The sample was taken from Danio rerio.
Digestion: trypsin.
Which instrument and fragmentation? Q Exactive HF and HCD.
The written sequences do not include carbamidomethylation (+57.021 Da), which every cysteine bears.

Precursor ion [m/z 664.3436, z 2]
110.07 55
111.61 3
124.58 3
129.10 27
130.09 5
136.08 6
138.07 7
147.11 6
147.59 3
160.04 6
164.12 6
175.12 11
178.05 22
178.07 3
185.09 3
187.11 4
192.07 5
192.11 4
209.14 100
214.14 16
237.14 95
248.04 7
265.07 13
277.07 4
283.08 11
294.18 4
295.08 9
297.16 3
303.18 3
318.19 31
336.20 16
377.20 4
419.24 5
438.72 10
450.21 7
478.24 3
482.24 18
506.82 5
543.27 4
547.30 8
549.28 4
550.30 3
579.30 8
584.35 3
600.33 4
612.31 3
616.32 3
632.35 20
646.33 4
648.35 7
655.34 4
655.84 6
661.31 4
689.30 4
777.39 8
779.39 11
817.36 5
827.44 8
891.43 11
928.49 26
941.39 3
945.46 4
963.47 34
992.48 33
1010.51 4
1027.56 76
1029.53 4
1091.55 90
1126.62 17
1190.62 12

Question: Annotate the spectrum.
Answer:
ion	m/z
y1+	175.12
y2+	303.18
y3+	450.21
y4+	549.28
y5+	648.35
y6+	777.39
y7+	891.43
y8+	992.48
y9+	1091.55
y10+	1190.62
b2+	237.14
b3+	336.20
b7+	779.39
y5-CH4SO+	584.35
y7-CH4SO+	827.44
y8-CH4SO+	928.49
y9-CH4SO+	1027.56
y10-CH4SO+	1126.62
b3-H2O+	318.19
b4-H2O+	419.24
a2+	209.14
precursor-CH4SO++	632.35
precursor-H2O++	655.34
precursor-NH3++	655.84
imm H	110.07

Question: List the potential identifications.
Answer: HVVTNEVVM[+15.9949]QR - 99%

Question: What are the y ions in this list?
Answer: y1, y2, y3, y4, y5, y6, y7, y8, y9 and y10.

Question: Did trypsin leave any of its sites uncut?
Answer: No.

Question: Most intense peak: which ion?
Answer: m/z 209.14 corresponds to a2+, i.e. the first 2 residues (HV), charge 1+, minus CO.

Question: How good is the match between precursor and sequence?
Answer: The theoretical value, m/z 664.3430, yields a relative error of +0.9 ppm.